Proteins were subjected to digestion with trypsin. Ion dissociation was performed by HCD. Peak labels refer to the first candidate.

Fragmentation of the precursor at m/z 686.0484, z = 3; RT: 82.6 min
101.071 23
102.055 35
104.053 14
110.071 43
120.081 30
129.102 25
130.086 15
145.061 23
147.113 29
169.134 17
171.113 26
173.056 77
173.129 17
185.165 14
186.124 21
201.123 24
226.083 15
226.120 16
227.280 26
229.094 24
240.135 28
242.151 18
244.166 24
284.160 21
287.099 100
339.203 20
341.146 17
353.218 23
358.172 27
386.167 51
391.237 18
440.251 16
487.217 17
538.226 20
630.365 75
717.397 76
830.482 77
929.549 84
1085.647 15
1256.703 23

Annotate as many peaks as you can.
287.10	b2
929.55	y9
173.06	b1
830.48	y8
717.40	y7
630.37	y6
386.17	b3
102.06	E immonium
147.11	y1
240.14	int PAA
358.17	a3
171.11	int IG
129.10	y1-H2O
201.12	int VT
229.09	int GNG
145.06	a1
353.22	int PAAL
1256.70	y13
391.24	y3
487.22	b4
173.13	int VT-CO
130.09	y1-NH3
1085.65	y11
104.05	M immonium

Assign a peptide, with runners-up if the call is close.
(carb)-ENVTSIIGNGVVLSPAALMK, 0.90

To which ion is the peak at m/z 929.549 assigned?
At m/z 929.549 the ion is y9, which denotes the last 9 residues (VLSPAALMK), charge 1+.

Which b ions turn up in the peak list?
b1, b2, b3 and b4.

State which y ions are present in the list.
y1, y3, y6, y7, y8, y9, y11 and y13.